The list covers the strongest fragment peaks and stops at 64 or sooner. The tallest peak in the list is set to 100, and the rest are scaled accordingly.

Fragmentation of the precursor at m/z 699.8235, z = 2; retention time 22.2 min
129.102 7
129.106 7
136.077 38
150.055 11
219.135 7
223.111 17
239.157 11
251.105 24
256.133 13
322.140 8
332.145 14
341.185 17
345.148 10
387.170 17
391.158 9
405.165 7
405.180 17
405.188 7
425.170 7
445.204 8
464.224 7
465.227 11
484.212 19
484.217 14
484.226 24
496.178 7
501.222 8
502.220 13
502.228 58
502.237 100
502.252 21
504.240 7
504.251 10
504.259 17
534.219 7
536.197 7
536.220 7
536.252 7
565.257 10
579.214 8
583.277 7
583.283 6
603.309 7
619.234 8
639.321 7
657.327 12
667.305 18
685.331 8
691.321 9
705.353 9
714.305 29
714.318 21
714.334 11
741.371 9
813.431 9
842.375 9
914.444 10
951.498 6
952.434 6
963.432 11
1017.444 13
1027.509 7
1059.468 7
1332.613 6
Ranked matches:
1. YSITGYPDPPGTM (near certain)
Monoisotopic mass: 1397.6173 Da; Precursor error: +10.8 ppm; Share of listed intensity explained: 43%; Bonds covered: 6 of 12; Source protein: C-type lectin domain family 17, member A (CLEC17A, Q6ZS10); Position in protein: 5-17; Protein's organism: Homo sapiens; Precursor neutral mass: 1397.632 Da
Annotated peaks: 136.08 -> immonium Y | 150.06 -> y1 | 223.11 -> a2 | 251.11 -> b2 | 256.13 -> internal-PGT | 322.14 -> internal-TGY | 387.17 -> y4-H2O | 405.18 -> y4 | 464.22 -> internal-PDPPG | 465.23 -> b4 | 484.23 -> y5-H2O | 502.24 -> y5 | 504.24 -> b5-H2O | 657.33 -> a6 | 667.31 -> b6-H2O | 685.33 -> b6 | 691.32 -> precursor-NH3++ | 714.32 -> y7 | 1017.44 -> y10-H2O

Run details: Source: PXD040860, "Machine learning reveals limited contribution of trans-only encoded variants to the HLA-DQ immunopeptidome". The biological source of the sample is Homo sapiens. The sample: run type: fraction series; strain: IHW09061; material: HLA-homozygous B lymphoblastoid cells; medium: RPMI with 15% fetal bovine serum and sodium pyruvate; extract: HLA-DQ-bound peptides (SPVL3 antibody affinity eluate); fraction: RP-HPLC fraction 21. The workflow contained no protease digestion step. Data were collected on TripleTOF 5600.